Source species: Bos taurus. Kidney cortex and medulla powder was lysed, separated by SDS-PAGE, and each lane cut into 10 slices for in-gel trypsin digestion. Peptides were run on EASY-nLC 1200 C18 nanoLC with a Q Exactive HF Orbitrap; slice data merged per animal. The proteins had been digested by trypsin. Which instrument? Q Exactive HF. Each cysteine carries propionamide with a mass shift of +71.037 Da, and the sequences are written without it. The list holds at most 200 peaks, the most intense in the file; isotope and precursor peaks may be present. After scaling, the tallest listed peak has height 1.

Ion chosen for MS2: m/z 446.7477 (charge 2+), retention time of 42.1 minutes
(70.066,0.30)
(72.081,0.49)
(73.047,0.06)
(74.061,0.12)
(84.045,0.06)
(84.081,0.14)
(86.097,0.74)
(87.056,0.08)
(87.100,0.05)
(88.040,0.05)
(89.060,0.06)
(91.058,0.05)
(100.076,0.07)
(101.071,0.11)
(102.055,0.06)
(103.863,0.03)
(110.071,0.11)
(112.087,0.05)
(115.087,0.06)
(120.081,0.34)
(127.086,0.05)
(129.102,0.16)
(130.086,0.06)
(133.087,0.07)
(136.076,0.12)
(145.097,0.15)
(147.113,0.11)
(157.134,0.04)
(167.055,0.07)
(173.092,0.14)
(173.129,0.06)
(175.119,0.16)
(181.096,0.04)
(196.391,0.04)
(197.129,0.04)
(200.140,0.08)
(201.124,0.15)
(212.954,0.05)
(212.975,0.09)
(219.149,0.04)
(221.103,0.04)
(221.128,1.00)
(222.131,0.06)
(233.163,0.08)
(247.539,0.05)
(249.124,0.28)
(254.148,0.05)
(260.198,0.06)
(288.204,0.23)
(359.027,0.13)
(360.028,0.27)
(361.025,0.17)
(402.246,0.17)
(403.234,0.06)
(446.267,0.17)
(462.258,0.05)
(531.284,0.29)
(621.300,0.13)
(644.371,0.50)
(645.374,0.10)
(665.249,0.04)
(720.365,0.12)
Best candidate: TFIEINR, probability 95%
Monoisotopic mass: 891.4814 Da
Intensity explained: 46%
Bonds covered: 4 of 6
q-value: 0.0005
Protein: Solute carrier family 2, facilitated glucose transporter member 5 (SLC2A5, P58353)
Residues: 467-473
What each peak is: 175.119 y_1, 402.246 y_3, 531.284 y_4, 644.371 y_5, 249.124 b_2, 74.061 a_1, 221.128 a_2, 84.045 imm(E-H2O), 86.097 imm(L/I), 87.056 imm(N), 102.055 imm(E), 112.087 imm(R-NH3), 120.081 imm(F), 87.100 imm(L/I) isotope, 222.131 a_2 isotope, 645.374 y_5 isotope